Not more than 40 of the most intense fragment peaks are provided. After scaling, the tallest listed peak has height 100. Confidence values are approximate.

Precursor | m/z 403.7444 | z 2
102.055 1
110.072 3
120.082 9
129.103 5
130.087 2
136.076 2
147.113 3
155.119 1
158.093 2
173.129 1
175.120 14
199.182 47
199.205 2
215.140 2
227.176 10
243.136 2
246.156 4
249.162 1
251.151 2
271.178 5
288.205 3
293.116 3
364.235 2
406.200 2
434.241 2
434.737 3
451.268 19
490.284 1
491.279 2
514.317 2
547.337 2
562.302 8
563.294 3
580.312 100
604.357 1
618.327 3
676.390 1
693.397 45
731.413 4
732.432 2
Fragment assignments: 147.113 is y1, 580.312 is y5, 693.397 is y6, 227.176 is b2, 129.103 is y1-H2O, 130.087 is y1-NH3, 434.241 is y4-H2O, 562.302 is y5-H2O, 199.182 is a2, 120.082 is immonium F
Call: LLQSAFK (confidence 0.75)
Precursor neutral mass: 805.474 Da

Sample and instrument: The biological source of the sample is Acididesulfobacillus acetoxydans. Recorded for this sample: strain: DSM 29876; material: cells; medium: anoxic basal medium with glycerol and yeast extract; time: mid-exponential phase; treatment: nitrate as electron acceptor (20 mM nitrate). Cleaved with trypsin. Fragment spectra were generated by HCD and measured on Orbitrap Exploris 480.